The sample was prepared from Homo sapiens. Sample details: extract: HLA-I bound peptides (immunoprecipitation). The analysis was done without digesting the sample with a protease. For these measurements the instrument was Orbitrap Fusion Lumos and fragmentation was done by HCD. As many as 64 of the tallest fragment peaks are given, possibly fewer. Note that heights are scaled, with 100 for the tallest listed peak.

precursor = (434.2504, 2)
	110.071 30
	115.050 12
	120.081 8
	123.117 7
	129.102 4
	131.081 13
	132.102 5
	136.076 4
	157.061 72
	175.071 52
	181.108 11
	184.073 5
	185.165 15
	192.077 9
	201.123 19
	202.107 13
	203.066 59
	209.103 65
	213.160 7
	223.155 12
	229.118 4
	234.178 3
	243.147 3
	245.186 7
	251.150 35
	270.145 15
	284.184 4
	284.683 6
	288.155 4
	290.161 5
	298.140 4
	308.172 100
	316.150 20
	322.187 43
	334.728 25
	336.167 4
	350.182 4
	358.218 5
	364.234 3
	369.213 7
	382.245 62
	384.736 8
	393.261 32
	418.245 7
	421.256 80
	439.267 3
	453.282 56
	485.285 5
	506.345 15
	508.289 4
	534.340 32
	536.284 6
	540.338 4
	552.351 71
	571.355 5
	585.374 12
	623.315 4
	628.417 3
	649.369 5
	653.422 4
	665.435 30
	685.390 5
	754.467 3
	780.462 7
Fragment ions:
- 132.102: y1 +L
- 245.186: y2 +L
- 382.245: y3 +H
- 453.282: y4 +A
- 552.351: y5 +V
- 665.435: y6 +I
- 780.462: y7 +D
- 203.066: b2 +SD
- 316.150: b3 +I
- 623.315: b6 +VAH
- 364.234: y3-H2O
- 298.140: b3-H2O
- 175.071: a2
- 288.155: a3
- 308.172: int. VAH
- 322.187: int. AHL
- 421.256: int. IVAH
- 110.071: immonium H
What it could be:
#1 SDIVAHLL (99%)
Molecular formula: C39H66N10O12
Theoretical neutral mass: 866.4862 Da
Intensity explained: 54%
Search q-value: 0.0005
Organism: Homo sapiens
Measured neutral mass: 866.486 Da
Stretches of unproven order: none